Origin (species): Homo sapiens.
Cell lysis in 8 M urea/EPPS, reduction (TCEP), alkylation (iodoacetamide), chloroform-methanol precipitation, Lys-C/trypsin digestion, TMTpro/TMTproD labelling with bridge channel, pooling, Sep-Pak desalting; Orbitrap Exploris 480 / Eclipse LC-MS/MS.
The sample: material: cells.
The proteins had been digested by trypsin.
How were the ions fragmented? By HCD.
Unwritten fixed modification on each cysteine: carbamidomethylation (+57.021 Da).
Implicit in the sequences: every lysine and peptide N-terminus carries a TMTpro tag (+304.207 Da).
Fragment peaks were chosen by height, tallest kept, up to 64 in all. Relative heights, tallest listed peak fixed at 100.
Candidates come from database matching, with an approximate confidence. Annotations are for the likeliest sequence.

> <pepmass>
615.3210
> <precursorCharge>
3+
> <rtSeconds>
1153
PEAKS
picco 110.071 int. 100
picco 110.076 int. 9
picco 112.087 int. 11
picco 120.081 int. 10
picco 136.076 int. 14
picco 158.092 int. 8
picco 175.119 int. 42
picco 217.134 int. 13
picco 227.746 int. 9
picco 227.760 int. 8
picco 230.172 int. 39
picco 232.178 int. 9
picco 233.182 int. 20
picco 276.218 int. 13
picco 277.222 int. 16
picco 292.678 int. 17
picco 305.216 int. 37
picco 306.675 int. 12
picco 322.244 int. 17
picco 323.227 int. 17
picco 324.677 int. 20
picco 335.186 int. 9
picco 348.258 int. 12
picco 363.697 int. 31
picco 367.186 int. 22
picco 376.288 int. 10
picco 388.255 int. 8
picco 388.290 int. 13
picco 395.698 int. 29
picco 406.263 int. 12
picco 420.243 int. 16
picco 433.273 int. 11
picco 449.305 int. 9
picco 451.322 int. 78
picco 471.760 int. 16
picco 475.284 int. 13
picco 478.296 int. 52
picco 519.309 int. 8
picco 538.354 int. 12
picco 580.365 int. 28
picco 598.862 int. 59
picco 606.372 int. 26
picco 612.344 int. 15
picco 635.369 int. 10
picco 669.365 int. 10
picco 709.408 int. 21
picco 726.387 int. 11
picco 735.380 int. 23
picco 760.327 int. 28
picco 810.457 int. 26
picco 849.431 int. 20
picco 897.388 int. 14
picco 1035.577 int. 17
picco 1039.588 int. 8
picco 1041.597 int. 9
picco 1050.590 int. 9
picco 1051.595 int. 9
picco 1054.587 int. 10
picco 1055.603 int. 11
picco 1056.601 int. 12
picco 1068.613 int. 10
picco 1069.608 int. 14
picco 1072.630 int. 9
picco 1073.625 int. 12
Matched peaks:
immonium H: 110.071
immonium F: 120.081
tag ion: 305.216
b4++: 367.186
b5++: 395.698
y1+: 451.322
b2-CH4SO+: 475.284
y2+: 580.365
b3-CH4SO+: 612.344
b4-CH4SO+: 669.365
y3+: 709.408
b5-CH4SO+: 726.387
y4+: 810.457
y6+: 1054.587
Possible peptides:
* M[Oxidation]SHGGPFTEEK	99%
PTMs: oxidation on M1
Molecular formula: C68[13C]14H128N16[15N]4O25S
Calculated mass: 1842.9431 Da
Mass error: -1.1 ppm
Source protein: Solute carrier family 15 member 4 (SLC15A4, Q8N697)